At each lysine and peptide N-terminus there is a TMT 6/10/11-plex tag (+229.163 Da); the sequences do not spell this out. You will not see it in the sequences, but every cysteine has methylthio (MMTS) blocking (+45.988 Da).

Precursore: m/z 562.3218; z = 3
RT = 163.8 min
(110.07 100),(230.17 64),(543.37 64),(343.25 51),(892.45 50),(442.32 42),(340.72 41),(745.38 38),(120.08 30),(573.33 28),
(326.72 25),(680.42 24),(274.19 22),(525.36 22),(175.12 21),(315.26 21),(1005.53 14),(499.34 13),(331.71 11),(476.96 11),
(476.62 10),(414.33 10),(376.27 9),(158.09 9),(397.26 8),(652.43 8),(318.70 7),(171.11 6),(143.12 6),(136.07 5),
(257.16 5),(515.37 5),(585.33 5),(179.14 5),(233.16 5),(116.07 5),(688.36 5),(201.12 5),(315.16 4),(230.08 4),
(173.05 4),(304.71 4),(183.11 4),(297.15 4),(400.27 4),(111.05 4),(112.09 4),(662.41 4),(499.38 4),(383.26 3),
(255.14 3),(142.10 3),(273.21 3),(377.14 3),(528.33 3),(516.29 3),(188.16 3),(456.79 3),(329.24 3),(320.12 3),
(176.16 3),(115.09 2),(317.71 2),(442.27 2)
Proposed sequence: LVTHLFGDGLEVR
Match probability: 99%
Modifications: only the fixed ones | Residues the ladder does not order: L10-E11
Fragment ions: 110.07 [immonium H] | 112.09 [immonium R-NH3] | 120.08 [immonium F] | 143.12 [int(GL-CO)] | 158.09 [y1-NH3] | 171.11 [int(GL)] | 173.05 [int(GD)] | 175.12 [y1] | 183.11 [int(VT-H2O)] | 201.12 [int(VT)] | 230.08 [int(GDG)] | 230.17 [intact tag] | 257.16 [y2-NH3] | 274.19 [y2] | 315.26 [a1] | 320.12 [int(FGD)] | 331.71 [b4-H2O 2+] | 340.72 [b4 2+] | 343.25 [b1] | 377.14 [int(FGDG)] | 397.26 [b5 2+] | 414.33 [a2] | 442.32 [b2] | 515.37 [a3] | 525.36 [b3-H2O] | 543.37 [b3] | 573.33 [y5] | 585.33 [b9 2+] | 652.43 [a4] | 662.41 [b4-H2O] | 680.42 [b4] | 688.36 [y6] | 745.38 [y7] | 892.45 [y8] | 1005.53 [y9]

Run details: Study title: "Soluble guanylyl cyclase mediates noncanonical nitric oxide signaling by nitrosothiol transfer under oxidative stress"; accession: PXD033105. Species listed for the study: Mus musculus and Rattus norvegicus. The protease used was trypsin. Which instrument? Q Exactive HF.